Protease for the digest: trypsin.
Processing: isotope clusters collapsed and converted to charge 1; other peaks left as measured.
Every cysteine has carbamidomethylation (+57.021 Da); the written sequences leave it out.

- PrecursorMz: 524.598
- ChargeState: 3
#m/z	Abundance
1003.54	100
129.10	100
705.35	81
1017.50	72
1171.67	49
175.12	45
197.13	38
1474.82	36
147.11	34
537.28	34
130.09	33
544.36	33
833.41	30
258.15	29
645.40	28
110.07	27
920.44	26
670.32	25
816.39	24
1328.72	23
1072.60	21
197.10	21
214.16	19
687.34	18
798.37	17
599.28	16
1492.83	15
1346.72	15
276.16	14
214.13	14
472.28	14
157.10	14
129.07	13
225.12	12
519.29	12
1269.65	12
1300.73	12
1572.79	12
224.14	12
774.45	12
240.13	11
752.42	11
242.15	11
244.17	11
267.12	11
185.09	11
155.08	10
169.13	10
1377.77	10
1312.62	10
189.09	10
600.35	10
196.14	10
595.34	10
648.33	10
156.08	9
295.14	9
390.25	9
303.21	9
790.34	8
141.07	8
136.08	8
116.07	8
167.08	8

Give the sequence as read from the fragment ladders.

With a charge of 3+, the precursor at m/z 524.598 amounts to 1570.772 Da as a neutral molecule.

y ladder, read from the C-terminal end, beginning with water plus a proton (19.018):
y1 175.12: +156.10 = R
y2 303.21: +128.09 = K
y3 390.25: +87.04 = S
y4 519.29: +129.04 = E
y5 648.33: +129.04 = E
y6 705.35: +57.02 = G
y7 833.41: +128.06 = Q
y8 920.44: +87.03 = S
y9 1017.50: +97.06 = P
Step from the final y ion to the whole peptide (MH+): 554.28 = a stretch that the mass alone does not identify

These steps get as far as [554.28]PSQGEESKR, leaving the gaps open.

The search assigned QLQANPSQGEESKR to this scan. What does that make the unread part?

Gap 554.28 -> QLQAN (554.281)
Whole peptide: calculated 1570.770 Da, measured 1570.772.

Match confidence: 0.99
Matched peaks: 175.12 -> y1 | 214.16 -> a2 | 224.14 -> b2-H2O | 225.12 -> b2-NH3 | 242.15 -> b2 | 303.21 -> y2 | 390.25 -> y3 | 519.29 -> y4 | 537.28 -> b5-H2O | 648.33 -> y5 | 687.34 -> y6-H2O | 705.35 -> y6 | 816.39 -> y7-NH3 | 833.41 -> y7 | 920.44 -> y8 | 1017.50 -> y9 | 1312.62 -> y12-H2O